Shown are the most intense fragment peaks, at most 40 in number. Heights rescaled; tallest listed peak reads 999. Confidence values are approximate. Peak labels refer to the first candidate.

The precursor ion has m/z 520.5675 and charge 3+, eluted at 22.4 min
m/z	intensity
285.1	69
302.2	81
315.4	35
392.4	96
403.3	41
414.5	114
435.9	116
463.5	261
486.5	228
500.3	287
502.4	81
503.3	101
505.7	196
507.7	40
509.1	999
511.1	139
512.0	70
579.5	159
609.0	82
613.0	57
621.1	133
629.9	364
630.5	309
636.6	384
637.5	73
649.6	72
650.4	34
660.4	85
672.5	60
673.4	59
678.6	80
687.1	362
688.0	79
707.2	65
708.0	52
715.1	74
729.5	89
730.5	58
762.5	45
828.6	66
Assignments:
- 392.4: y6^2
- 435.9: y7^2
- 486.5: y8^2
- 579.5: y9^2
- 629.9: y10^2
- 687.1: y11^2
- 302.2: b2
- 403.3: b3
Putative IDs:
- WDTWTSSYRSDR 99%
Formula: C68H94N20O23
Error: +0.4 ppm
Explained intensity: 25%
Cleavages seen: 6 of 11
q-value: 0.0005
Protein's organism: Mus musculus
Precursor neutral mass: 1558.681 Da
Order not fixed by the main ion series: S7-R12

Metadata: This one is from Mus musculus. Peptides were produced with trypsin as the protease. MS used: LTQ Orbitrap Velos. Fragments were measured at unit resolution, so match them within 0.5 m/z.